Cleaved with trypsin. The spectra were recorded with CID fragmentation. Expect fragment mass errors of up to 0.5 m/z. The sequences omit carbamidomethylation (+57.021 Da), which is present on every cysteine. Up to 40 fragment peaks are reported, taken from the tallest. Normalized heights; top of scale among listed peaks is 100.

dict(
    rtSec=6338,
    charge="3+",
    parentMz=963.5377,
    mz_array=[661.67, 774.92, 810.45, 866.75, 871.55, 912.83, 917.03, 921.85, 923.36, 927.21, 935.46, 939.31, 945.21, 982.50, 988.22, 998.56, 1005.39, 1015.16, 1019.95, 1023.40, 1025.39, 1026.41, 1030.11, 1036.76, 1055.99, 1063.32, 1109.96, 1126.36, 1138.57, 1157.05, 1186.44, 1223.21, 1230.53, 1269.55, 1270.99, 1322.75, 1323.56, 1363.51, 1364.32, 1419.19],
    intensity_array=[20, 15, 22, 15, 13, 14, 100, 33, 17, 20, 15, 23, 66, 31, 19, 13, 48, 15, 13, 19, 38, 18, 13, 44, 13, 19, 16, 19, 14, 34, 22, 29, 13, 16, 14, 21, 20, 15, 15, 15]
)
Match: IQNPVAFLSSVLPSLPSIPPTNAMGLPK (60%)
Precursor neutral mass: 2887.591 Da
Peak labels: 1025.39 = y10; 810.45 = y16^2; 1322.75 = y13; 1323.56 = y13+i; 1026.41 = y10+i; 1269.55 = b12; 774.92 = b15-18^2; 1138.57 = y11